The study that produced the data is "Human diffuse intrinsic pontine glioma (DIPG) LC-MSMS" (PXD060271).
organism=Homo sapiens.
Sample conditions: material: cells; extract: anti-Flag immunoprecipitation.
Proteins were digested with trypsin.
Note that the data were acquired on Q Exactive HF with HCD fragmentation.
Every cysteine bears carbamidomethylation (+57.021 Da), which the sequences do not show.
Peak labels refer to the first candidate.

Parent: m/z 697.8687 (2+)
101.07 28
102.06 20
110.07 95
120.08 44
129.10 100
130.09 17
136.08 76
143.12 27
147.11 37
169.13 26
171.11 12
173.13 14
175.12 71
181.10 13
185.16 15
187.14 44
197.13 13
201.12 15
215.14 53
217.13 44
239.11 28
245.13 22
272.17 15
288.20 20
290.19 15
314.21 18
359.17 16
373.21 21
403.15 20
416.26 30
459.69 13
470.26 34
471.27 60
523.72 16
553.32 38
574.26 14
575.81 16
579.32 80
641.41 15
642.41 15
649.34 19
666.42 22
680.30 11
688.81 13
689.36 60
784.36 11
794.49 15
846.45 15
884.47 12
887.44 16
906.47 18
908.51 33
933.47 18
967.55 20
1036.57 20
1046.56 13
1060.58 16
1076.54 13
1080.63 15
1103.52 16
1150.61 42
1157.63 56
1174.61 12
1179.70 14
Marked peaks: 175.12 y1; 288.20 y2; 416.26 y3; 553.32 y4; 908.51 y7; 1036.57 y8; 1150.61 y9; 575.81 y9^2+; 649.34 y10^2+; 245.13 b2; 359.17 b3; 217.13 a2; 689.36 prec-NH3^2+; 101.07 Q immonium; 110.07 H immonium; 120.08 F immonium
Hits:
#1 PFNQNQLHQLR (confidence 99%)
Modifications: none
Explained intensity: 34%
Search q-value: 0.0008
From protein: SWI/SNF-related matrix-associated actin-dependent regulator of chromatin subfamily A member 4 (SMARCA4, P51532)
Organism: Homo sapiens
Order not fixed by the main ion series: N5-L7